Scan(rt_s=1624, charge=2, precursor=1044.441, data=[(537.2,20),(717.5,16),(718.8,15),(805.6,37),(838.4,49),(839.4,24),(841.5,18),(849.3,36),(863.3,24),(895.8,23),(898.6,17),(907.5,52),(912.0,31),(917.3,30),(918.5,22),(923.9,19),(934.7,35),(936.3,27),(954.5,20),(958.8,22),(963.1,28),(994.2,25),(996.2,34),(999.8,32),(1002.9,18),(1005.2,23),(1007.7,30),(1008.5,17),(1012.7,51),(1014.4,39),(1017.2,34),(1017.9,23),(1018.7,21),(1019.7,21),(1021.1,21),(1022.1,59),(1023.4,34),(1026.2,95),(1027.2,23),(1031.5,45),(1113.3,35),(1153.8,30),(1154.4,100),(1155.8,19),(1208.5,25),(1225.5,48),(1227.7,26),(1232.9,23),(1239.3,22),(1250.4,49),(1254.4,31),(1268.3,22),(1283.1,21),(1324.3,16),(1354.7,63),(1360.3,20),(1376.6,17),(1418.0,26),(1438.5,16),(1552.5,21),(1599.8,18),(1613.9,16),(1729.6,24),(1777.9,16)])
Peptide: TQEMDEEASNDSTINEFK [0.99]
Monoisotopic mass: 2086.8637 Da; Share of listed intensity explained: 27%; Bonds covered: 8 of 17; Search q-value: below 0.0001; Precursor neutral mass: 2086.867 Da
Assigned peaks:
537.2	y4
838.4	y7
839.4	y7 13C
863.3	b7
917.3	b8-NH3
918.5	b8-NH3 13C
994.2	y17 2+
1154.4	y10
1208.5	y11-NH3
1225.5	y11
1250.4	b11
1354.7	y12
1438.5	b13
1729.6	y15

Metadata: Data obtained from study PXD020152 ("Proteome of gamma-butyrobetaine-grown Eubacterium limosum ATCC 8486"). The sample analysed here came from Eubacterium limosum. Experimental condition: strain: ATCC 8486; genome: CP019962.1; material: cells; treatment: gamma-butyrobetaine as growth substrate; dose: 50 mM; medium: defined anaerobic low salt medium. Digested with trypsin. Instrument | Orbitrap Fusion. Fragment tolerance: 0.5 m/z.